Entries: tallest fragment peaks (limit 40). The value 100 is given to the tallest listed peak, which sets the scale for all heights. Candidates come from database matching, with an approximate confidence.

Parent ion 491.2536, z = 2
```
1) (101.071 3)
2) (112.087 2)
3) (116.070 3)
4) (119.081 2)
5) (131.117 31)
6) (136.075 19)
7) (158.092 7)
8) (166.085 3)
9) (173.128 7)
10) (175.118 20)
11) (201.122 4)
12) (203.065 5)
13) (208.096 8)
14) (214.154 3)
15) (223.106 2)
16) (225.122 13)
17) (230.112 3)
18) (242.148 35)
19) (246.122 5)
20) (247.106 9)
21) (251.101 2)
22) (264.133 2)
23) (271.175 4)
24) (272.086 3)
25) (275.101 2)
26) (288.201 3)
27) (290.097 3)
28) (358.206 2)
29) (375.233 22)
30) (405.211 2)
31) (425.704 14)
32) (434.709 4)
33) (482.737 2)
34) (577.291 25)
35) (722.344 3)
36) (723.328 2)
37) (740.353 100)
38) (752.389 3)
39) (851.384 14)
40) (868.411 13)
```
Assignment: IQYSDSLR
Conf.: firm
Monoisotopic mass: 980.4927 Da
Explained intensity: 83%
Bond coverage: 6 of 7
Species: Brugia malayi
Precursor neutral mass: 980.493 Da
Labelled peaks: 175.118 = y1 +R, 288.201 = y2 +L, 375.233 = y3 +S, 577.291 = y5 +SD, 740.353 = y6 +Y, 868.411 = y7 +Q, 434.709 = y7++, 242.148 = b2 +IQ, 405.211 = b3 +Y, 158.092 = y1-NH3, 271.175 = y2-NH3, 358.206 = y3-NH3, 722.344 = y6-H2O, 723.328 = y6-NH3, 851.384 = y7-NH3, 425.704 = y7-H2O++, 225.122 = b2-NH3, 214.154 = a2, 482.737 = p-NH3++, 173.128 = internal-SL-CO, 201.122 = internal-SL, 203.065 = internal-SD, 223.106 = internal-YS-CO, 251.101 = internal-YS, 272.086 = internal-SDS-H2O, 290.097 = internal-SDS, 101.071 = immonium Q, 112.087 = immonium R-NH3, 136.075 = immonium Y

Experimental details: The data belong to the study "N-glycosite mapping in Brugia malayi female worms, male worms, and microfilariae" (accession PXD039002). Species: Brugia malayi. Conditions of this sample: material: whole worms; time: adult male; treatment: PNGase F deglycosylation in 18O water; extract: total tryptic peptides (no enrichment). The digest was prepared with trypsin. Data acquired on Q Exactive.